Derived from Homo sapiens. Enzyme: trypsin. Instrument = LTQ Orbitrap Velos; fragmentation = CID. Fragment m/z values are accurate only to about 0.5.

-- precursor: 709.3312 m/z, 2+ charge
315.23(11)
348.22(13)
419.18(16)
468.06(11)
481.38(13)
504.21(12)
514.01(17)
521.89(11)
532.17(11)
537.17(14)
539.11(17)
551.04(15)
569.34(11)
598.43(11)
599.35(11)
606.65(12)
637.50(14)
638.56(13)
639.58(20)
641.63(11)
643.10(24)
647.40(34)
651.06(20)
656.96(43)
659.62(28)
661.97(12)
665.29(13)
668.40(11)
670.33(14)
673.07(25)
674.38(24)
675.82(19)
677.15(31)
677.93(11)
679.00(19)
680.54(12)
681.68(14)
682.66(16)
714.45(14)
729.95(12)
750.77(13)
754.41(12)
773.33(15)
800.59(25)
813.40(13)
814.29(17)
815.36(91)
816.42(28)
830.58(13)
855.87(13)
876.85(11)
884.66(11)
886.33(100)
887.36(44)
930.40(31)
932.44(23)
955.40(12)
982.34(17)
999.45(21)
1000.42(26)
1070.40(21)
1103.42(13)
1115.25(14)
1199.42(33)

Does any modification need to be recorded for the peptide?
Yes, specifically oxidation on M2, carbamidomethylation on C12 and a heavy SILAC label on K13.

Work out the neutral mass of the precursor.
It comes to 1416.648 Da, via (m/z − 1.00728) × 2.

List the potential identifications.
AM(ox)EALATAEQAC(cam)K(+8) (0.99)

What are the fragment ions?
315.23 is y2+, 643.10 is y5+, 815.36 is y7+, 886.33 is y8+, 999.45 is y9+, 1070.40 is y10+, 1199.42 is y11+, 419.18 is b4+, 532.17 is b5+, 1103.42 is b11+, 982.34 is y9-NH3+, 504.21 is a5+, 514.01 is y4+ or b5-H2O+, 816.42 is y7+ isotope, 887.36 is y8+ isotope

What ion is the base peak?
Identity of m/z 886.33: y8+ - the last 8 residues (ATAEQACK), charge 1+.